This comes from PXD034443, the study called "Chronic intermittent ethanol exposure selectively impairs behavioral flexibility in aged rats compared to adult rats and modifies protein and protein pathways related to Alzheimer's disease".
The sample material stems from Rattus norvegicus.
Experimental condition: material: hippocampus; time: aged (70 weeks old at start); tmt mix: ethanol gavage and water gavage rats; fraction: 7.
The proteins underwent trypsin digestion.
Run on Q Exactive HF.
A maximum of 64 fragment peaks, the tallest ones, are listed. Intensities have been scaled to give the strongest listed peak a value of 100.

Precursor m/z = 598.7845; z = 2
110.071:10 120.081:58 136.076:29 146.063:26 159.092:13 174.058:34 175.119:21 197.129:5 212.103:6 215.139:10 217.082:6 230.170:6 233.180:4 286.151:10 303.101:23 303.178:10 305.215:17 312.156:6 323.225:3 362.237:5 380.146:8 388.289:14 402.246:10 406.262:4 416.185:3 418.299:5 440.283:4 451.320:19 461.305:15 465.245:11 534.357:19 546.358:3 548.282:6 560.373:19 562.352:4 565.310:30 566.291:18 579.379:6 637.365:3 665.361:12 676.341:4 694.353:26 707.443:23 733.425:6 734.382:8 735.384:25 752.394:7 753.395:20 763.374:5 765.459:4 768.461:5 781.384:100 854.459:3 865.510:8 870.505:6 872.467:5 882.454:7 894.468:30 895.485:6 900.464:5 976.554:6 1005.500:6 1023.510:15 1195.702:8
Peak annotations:
136.076 → imm. Y
146.063 → a_1
174.058 → b_1
175.119 → y_1
217.082 → int SE
286.151 → y_2-NH3
303.101 → b_2
303.178 → y_2
380.146 → int SEY
402.246 → y_3
416.185 → b_3
548.282 → y_4-NH3
565.310 → y_4
676.341 → y_5-H2O
694.353 → y_5
763.374 → y_6-H2O
781.384 → y_6
894.468 → y_7
1005.500 → y_8-H2O
1023.510 → y_8
Peptide: [+42.0106]-MELSEYVQR
Probability: 0.99
Elemental formula: C51H81N13O18S; Calculated mass: 1195.5543 Da; Mass error: +0.1 ppm; Explained intensity: 47%; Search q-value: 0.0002; Protein: COMM domain-containing protein 3 (Commd3, Q6P9U3); Protein positions: 1-9; Order taken from the database: none